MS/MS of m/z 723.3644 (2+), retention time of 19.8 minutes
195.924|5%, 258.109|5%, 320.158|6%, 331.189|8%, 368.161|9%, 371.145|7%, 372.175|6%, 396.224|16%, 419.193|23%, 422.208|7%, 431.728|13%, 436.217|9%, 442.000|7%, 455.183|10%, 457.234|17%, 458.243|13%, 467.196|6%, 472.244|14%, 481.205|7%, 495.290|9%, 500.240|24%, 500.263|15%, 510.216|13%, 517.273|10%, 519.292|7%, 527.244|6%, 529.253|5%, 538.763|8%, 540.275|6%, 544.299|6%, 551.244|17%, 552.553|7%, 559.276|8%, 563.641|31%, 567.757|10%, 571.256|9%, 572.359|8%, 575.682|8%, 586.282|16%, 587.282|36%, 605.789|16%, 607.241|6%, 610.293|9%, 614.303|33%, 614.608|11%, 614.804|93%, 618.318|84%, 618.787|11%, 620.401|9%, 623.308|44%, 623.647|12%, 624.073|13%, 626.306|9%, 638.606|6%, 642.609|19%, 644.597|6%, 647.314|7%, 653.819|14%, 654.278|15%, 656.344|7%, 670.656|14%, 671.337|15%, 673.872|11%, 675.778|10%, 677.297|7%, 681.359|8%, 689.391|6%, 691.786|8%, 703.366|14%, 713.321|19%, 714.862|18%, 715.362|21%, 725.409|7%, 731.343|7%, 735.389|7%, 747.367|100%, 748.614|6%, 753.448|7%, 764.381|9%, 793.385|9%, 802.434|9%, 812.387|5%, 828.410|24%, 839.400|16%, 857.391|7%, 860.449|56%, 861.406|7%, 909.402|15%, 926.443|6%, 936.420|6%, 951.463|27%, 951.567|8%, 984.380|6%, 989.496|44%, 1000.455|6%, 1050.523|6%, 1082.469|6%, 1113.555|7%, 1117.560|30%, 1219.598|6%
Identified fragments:
y4: 517.27
y5 +T: 618.32
y6 +E: 747.37
y7 +L: 860.45
y8 +E: 989.50
y9 +Q: 1117.56
y9^2: 559.28
y10^2 +Q: 623.31
b4: 457.23
b5 +E: 586.28
b7 +LE: 828.41
y4-NH3: 500.24
y7-NH3^2: 422.21
y10-H2O^2: 614.30
y10-NH3^2: 614.80
y11-NH3^2: 671.34
b6-H2O: 681.36
precursor-NH3^2: 714.86
int QE: 258.11
int ELE: 372.18
int LETQ: 472.24
precursor-NH3^2+i: 715.36
Best candidate: SLQQELETQNQK (prob. 0.99)
Modifications: none; Elemental formula: C59H100N18O24; Precursor error: -1.1 ppm; Matched intensity: 46%; Backbone bonds with an ion: 7 of 11; Precursor neutral mass: 1444.714 Da; Residues whose order the peaks leave open: S1-L2, Q9-K12

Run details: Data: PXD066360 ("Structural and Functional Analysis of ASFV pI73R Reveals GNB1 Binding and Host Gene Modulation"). Source species: Sus scrofa domesticus. Recorded for this sample: strain: WSL (wild boar lung cell line); material: cells; genotype: overexpression of ASFV pI73R-GFP. Protease: trypsin. Which instrument? timsTOF Pro.